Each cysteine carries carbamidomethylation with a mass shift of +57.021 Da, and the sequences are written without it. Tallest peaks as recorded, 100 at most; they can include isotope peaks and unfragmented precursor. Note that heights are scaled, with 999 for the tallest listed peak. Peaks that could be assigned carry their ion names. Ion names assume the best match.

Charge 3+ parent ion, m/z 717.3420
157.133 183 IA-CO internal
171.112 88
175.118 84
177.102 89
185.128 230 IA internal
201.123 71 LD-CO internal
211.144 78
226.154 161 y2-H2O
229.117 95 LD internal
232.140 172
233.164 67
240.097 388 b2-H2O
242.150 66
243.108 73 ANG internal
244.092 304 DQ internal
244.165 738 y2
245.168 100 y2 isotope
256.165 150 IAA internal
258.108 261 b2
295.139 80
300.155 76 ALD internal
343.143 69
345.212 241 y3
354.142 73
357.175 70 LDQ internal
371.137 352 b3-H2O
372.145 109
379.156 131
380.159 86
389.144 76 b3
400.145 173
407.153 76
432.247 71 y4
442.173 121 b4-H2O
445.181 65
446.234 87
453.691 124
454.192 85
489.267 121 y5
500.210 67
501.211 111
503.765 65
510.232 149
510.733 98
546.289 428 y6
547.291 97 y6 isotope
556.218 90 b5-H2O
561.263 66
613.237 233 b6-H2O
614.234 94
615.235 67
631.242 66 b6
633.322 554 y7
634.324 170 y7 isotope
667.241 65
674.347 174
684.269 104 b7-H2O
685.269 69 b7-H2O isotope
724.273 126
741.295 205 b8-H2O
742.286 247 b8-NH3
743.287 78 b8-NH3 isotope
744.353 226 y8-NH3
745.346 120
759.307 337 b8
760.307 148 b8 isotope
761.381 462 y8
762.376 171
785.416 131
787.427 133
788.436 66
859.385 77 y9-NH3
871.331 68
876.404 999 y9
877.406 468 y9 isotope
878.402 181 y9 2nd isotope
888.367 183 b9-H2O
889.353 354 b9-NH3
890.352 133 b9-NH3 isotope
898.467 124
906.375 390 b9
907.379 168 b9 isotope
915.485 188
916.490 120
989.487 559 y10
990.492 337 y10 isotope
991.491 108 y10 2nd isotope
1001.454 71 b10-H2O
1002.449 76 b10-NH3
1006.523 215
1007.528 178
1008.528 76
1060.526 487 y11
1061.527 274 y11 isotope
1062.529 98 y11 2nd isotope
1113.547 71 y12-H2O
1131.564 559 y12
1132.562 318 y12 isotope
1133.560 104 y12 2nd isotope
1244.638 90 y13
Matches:
- EQMANGAGFIAALDQSGGSTPK (very strong)
Modifications: none; Calculated mass: 2149.0110 Da; Matched intensity: 75%; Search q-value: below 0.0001; Protein match: fructose-bisphosphate aldolase (fda, Q5LS70); Protein's organism: Ruegeria pomeroyi

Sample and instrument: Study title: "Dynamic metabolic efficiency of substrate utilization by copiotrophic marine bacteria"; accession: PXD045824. Organisms in this study: Alteromonas macleodii and Ruegeria pomeroyi DSS-3. Sample details: strain: DSS-3; material: cells; medium: acetate. Protein digestion was performed with trypsin. The mass spectrometer used for acquisition was Orbitrap Fusion.